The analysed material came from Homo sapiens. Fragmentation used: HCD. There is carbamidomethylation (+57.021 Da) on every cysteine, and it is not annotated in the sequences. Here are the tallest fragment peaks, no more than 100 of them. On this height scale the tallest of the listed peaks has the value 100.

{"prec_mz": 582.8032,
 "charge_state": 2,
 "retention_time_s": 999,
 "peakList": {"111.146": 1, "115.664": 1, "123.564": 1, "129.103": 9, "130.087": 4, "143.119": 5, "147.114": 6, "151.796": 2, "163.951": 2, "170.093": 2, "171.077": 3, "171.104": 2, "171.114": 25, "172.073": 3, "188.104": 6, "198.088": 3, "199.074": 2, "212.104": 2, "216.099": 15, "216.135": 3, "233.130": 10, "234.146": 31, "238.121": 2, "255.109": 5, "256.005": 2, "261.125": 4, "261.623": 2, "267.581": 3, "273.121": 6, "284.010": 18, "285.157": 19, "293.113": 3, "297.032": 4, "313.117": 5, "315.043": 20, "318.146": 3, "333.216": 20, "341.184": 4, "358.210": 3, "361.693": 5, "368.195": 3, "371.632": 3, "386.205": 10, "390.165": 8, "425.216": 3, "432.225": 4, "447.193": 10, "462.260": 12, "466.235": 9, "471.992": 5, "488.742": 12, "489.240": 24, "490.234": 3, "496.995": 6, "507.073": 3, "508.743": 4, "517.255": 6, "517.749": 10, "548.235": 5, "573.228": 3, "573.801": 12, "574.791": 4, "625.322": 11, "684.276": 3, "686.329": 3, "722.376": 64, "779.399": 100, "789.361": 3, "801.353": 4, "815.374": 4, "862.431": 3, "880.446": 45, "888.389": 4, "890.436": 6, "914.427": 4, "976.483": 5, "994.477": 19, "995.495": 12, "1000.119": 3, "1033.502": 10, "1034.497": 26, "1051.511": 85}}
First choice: IGNTGPYEVSK (confidence 99%)
Modified residues: none
Intensity explained: 74%
Protein: Translin-associated protein X (TSNAX, Q99598)
Location: 231-241
Protein's organism: Homo sapiens
Observed mass: 1163.592 Da
Stretches of unproven order: none
Explained peaks: 147.114 = y_1, 234.146 = y_2, 333.216 = y_3, 462.260 = y_4, 625.322 = y_5, 722.376 = y_6, 361.693 = y_6 2+, 779.399 = y_7, 880.446 = y_8, 1051.511 = y_10, 171.114 = b_2, 285.157 = b_3, 386.205 = b_4, 129.103 = y_1-H2O, 130.087 = y_1-NH3, 216.135 = y_2-H2O, 862.431 = y_8-H2O, 976.483 = y_9-H2O, 488.742 = y_9-H2O 2+, 489.240 = y_9-NH3 2+, 1033.502 = y_10-H2O, 517.255 = y_10-H2O 2+, 517.749 = y_10-NH3 2+, 368.195 = b_4-H2O, 425.216 = b_5-H2O, 914.427 = b_9-NH3, 143.119 = a_2, 358.210 = a_4, 573.801 = prec-H2O 2+, 172.073 = internal GN, 188.104 = internal NT-CO, 198.088 = internal NT-H2O, 216.099 = internal NT, 233.130 = internal PY-CO, 255.109 = internal GNT-H2O, 261.125 = internal PY, 273.121 = internal GNT, 293.113 = internal YE, 318.146 = internal GPY, 390.165 = internal PYE, 447.193 = internal GPYE